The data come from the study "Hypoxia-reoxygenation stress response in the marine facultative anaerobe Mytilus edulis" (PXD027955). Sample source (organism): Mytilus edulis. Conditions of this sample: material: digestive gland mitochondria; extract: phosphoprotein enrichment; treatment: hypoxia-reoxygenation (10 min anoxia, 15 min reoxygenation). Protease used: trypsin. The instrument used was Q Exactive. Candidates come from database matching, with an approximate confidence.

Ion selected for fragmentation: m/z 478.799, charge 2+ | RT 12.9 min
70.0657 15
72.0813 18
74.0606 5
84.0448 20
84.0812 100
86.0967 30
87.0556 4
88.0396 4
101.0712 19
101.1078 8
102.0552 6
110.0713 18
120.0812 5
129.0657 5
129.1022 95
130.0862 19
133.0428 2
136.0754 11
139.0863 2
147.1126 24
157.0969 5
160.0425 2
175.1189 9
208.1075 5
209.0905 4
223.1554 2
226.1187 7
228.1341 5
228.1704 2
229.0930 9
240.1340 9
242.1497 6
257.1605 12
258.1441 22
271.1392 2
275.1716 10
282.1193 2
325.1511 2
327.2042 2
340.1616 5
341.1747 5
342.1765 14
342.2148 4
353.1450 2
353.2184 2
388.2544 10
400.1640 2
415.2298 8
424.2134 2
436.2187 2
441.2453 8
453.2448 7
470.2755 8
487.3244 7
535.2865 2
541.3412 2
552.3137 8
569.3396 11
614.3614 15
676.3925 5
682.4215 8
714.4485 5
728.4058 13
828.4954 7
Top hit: KNNIVIQK, high
Elemental formula: C42H77N13O12 | Monoisotopic mass: 955.5815 Da | Backbone bonds with an ion: 6 of 7 | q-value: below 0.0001 | Order taken from the database: N3-I4
Explained peaks: y1 147.1126, y2 275.1716, y3 388.2544, y4 487.3244, y6 714.4485, y7 828.4954, b4 470.2755, b5 569.3396, b6 682.4215, y1-18 129.1022, y1-17 130.0862, y2-18 257.1605, y2-17 258.1441, b2-17 226.1187, b3-17 340.1616, b4-17 453.2448, b5-17 552.3137, a1 101.1078, a5 541.3412, internal NIV 327.2042, internal NNI 342.1765, internal NNIV 441.2453, imm(V) 72.0813, imm(Q-17) 84.0448, imm(K-17) 84.0812, imm(L/I) 86.0967, imm(N) 87.0556, imm(Q) 101.0712